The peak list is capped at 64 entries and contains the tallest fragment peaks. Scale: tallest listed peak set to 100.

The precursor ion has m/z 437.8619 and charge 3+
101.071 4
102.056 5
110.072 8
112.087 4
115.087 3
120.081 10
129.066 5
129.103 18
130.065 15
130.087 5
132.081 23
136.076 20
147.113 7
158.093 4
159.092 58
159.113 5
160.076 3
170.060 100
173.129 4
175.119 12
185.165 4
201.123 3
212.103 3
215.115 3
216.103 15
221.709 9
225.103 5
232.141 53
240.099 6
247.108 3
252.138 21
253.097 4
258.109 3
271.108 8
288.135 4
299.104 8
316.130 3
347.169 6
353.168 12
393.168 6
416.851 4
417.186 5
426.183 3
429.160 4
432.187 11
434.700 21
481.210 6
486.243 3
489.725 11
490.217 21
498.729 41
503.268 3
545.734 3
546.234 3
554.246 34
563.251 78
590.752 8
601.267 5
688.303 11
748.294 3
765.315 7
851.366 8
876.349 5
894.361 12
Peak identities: y1 at 175.12, y2 at 232.14, y3 at 347.17, y4 at 503.27, y4^2 at 252.14, y6^2 at 353.17, y7^2 at 434.70, y8^2 at 498.73, y9^2 at 563.25, b2 at 316.13, y1-17 at 158.09, y2-17 at 215.12, y4-17 at 486.24, y5-17 at 601.27, y6-17 at 688.30, y7-17 at 851.37, y8-18^2 at 489.73, y8-17^2 at 490.22, y9-18^2 at 554.25, a2 at 288.14, p-17^3 at 432.19, int. EQ-18 at 240.10, int. EQ at 258.11, immonium Q at 101.07, immonium E at 102.06, immonium R-17 at 112.09, immonium Y at 136.08, immonium W at 159.09
Match: WEQYSDRDGR - firm, 99%
Theoretical neutral mass: 1310.5640 Da
Precursor error: -0.1 ppm
Cleavages seen: 8 of 9
Protein match: Mannosyl-oligosaccharide glucosidase (MOGS, Q13724)
Order taken from the database: S5-D6

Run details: Origin (species): Homo sapiens. Sample details: material: bladder tissue; method: LC-MS/MS, Q Exactive HF. Method used for fragmentation: HCD.